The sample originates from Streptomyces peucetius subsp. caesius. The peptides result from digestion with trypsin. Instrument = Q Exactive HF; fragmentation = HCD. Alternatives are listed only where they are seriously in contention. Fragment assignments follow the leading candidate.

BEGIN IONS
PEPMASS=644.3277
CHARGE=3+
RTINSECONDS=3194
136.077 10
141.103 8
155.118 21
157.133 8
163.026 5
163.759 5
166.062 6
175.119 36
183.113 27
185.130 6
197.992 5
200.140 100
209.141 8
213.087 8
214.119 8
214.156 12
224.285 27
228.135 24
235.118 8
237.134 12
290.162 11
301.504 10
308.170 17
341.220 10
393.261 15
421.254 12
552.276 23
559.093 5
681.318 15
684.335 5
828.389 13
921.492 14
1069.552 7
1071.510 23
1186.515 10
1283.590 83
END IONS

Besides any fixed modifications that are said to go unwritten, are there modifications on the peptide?
No reportable modification.

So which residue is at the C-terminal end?
Arginine (R).

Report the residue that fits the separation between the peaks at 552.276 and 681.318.
The separation is 129.042, consistent with glutamate (E) at residue mass 129.043.

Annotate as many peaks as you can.
200.140 [a2]; 1283.590 [y11]; 175.119 [y1]; 228.135 [b2]; 552.276 [y4]; 1071.510 [y9]; 308.170 [AVH internal]; 681.318 [y5]; 828.389 [y6]; 237.134 [VH internal]; 421.254 [IAVH internal]; 341.220 [b3]; 136.077 [immonium Y]; 213.087 [PD internal]; 157.133 [IA-CO internal]; 209.141 [VH-CO internal]; 235.118 [HP internal]; 185.130 [IA internal]

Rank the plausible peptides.
#1 NLIAVHPDGSVFEYVDR (99%)

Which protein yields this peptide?
VOC family protein (OGH68_31255, A0ABY6IER7), residues 97 to 113.

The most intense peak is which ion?
The peak at m/z 200.140 is the ion a2, which here means the first 2 residues (NL), charge 1+, minus CO.